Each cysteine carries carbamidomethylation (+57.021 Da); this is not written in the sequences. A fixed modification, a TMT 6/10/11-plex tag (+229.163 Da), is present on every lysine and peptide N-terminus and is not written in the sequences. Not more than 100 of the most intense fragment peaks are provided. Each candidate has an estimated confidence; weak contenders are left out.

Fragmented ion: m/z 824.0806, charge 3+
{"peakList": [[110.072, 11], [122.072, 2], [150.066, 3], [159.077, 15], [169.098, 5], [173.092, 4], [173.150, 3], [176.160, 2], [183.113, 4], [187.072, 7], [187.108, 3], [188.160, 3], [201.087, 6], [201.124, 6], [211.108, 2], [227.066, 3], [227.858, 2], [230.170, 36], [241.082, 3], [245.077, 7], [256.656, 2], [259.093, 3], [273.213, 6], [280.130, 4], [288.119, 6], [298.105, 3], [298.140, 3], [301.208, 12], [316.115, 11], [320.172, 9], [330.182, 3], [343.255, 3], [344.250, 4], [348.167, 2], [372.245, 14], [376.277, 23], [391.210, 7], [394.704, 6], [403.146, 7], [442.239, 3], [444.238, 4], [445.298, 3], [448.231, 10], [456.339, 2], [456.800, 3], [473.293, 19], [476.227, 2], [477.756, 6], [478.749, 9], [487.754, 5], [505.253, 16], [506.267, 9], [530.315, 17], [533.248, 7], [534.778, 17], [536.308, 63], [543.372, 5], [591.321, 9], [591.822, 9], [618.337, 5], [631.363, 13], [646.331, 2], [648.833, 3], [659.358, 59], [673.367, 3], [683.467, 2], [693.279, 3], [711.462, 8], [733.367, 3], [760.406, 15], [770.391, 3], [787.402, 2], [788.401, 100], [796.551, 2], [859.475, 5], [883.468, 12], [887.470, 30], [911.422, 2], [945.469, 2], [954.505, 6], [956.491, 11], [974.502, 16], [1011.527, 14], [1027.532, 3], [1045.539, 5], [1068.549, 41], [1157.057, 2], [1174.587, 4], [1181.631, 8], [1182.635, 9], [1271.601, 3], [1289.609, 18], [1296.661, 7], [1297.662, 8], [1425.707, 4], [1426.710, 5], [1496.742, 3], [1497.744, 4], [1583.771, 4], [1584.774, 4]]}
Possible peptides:
#1 AATGEEVSAEDLGGAD[-18.0106]LHCK, probability 0.90
Modified residues: dehydration on D16
Molecular formula: C98[13C]8H170N26[15N]2O37S
Theoretical neutral mass: 2469.2211 Da
Precursor mass error: -0.5 ppm
Bond coverage: 18 of 19
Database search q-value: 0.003
Source protein: Probable methylcrotonoyl-CoA carboxylase beta chain, mitochondrial (Mccc2, Q9V9A7)
Protein positions: 248-267
Species: Drosophila melanogaster
Residues the ladder does not order: D16-L17
Identified fragments: imm(H) 110.072, internal TG 159.077, internal VS-H2O 169.098, internal AT 173.092, internal D[-18.0106]L-CO 183.113, internal GE 187.072, internal VS 187.108, internal AE 201.087, internal D[-18.0106]L 211.108, internal ED-H2O 227.066, whole tag 230.170, internal EE-H2O 241.082, internal ED 245.077, internal EE 259.093, a1 273.213, internal TGE 288.119, internal GEE-H2O 298.105, b1 301.208, internal GEE 316.115, a2 344.250, internal D[-18.0106]LH 348.167, b2 372.245, y1 376.277, internal SAED 403.146, y5++ 442.239, a3 445.298, b3 473.293, y6++ 477.756, y7++ 506.267, b4 530.315, y8++ 534.778, y2 536.308, y9++ 591.321, y9++ isotope 591.822, a5 631.363, y10++ 648.833, b5 659.358, y3 673.367, a6 760.406, b6-H2O 770.391, b6 788.401, a7 859.475, y5 883.468, b7 887.470, y6 954.505, b8-H2O 956.491, b8 974.502, y7 1011.527, b9-H2O 1027.532, b9 1045.539, y8 1068.549, b10 1174.587, y9 1181.631, y9 isotope 1182.635, b11-H2O 1271.601, b11 1289.609, y10 1296.661, y10 isotope 1297.662, y11 1425.707, y11 isotope 1426.710, y12 1496.742, y12 isotope 1497.744, y13 1583.771, y13 isotope 1584.774

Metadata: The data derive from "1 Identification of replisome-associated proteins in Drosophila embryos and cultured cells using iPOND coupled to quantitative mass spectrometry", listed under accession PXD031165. Sample from Drosophila melanogaster. iPOND (isolation of proteins on nascent DNA) coupled to TMT quantitative proteomics was used to identify replication fork-associated proteins in post-MZT Drosophila embryos and cultured S2 cells. EdU pulse-labelled samples were compared with thymidine chase controls across biological replicates multiplexed in one TMT experiment per system. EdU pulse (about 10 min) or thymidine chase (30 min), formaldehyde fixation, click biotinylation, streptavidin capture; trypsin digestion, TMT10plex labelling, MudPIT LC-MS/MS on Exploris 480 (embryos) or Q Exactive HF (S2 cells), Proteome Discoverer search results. The sample: extract: iPOND streptavidin pull-down of EdU-labelled nascent chromatin; multiplexed conditions: EdU pulse and thymidine chase replicates. Proteolysis was carried out with trypsin. These are HCD spectra.